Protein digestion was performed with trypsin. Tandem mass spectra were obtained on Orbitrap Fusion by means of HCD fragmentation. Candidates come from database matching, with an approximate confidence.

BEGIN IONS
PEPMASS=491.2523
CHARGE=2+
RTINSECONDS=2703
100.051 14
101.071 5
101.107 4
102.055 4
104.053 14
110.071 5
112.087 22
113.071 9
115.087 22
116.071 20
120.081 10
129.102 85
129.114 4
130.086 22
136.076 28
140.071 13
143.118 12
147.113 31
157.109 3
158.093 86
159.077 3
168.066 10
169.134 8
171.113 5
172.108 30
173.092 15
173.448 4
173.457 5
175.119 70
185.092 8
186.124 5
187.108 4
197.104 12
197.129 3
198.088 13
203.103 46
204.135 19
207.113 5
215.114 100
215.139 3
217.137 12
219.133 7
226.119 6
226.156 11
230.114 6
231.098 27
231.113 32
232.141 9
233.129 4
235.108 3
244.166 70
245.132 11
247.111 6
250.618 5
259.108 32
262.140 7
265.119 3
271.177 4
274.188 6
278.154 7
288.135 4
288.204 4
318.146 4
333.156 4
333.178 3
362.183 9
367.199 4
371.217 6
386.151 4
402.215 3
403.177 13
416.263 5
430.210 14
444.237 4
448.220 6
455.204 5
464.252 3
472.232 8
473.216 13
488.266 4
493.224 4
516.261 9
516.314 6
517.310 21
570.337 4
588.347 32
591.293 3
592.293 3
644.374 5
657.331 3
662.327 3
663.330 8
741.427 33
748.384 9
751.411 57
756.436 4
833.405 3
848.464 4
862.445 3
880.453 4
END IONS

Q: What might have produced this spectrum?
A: TEYATQLR
Probability: 0.99

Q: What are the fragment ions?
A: imm. Q 101.07; imm. E 102.06; imm. R-NH3 112.09; imm. R 129.11; imm. Y 136.08; y1-H2O 157.11; y1-NH3 158.09; y1 175.12; a2 203.10; b2 231.10; y2-NH3 271.18; y2 288.20; y3 416.26; y4 517.31; y5-H2O 570.34; y5 588.35; y6 751.41; y7-H2O 862.45; y7 880.45

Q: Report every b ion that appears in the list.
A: b2.

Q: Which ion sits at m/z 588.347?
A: At m/z 588.347: y5, corresponding to the last 5 residues (ATQLR), charge 1+.

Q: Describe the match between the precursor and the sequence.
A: The calculated m/z equals 491.2536; accordingly, the error equals -2.7 ppm.